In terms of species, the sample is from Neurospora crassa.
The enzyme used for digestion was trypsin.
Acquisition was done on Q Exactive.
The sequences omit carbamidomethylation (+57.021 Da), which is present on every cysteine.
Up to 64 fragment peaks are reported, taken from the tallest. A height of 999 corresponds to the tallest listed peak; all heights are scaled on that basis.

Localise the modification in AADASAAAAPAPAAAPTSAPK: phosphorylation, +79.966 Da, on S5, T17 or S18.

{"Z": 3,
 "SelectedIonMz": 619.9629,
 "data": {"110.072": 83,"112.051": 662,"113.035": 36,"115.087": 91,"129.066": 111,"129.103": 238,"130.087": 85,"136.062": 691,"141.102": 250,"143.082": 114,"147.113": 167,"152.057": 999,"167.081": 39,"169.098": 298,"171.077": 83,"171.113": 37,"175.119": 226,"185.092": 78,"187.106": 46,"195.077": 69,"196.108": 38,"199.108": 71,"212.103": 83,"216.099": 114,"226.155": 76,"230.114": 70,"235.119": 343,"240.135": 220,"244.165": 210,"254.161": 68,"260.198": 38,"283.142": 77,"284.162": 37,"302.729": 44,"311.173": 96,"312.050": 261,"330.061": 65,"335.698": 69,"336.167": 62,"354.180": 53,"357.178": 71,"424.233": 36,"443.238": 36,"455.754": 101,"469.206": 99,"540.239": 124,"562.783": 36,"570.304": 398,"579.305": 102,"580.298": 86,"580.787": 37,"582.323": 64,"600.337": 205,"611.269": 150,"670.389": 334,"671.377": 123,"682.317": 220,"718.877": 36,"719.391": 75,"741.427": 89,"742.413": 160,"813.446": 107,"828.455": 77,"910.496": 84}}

A fit to y6 at 600.337, y7 at 671.377 and y8 at 742.413 is obtained with S5 and not with T17. The assignment to S5 agrees with y6 at 600.337, y7 at 671.377 and y8 at 742.413, while the assignment to S18 does not. The peptide is AADAS(ph)AAAAPAPAAAPTSAPK, with the modification on S5.

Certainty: very high
Fragment matches: y1-H2O = 129.103, b9-H3PO4 = 682.317, int. AAP = 240.135, y2 = 244.165, y6 = 600.337, y1 = 147.113, y8 = 742.413, b7-H3PO4 = 540.239, y7 = 671.377, b2 = 143.082, y9 = 813.446, y10++ = 455.754, b6-H3PO4 = 469.206, int. AAAP = 311.173, a2 = 115.087, y1-NH3 = 130.087, y10 = 910.496, y2-H2O = 226.155, int. APTS = 357.178, a3 = 230.114, y6-H2O = 582.323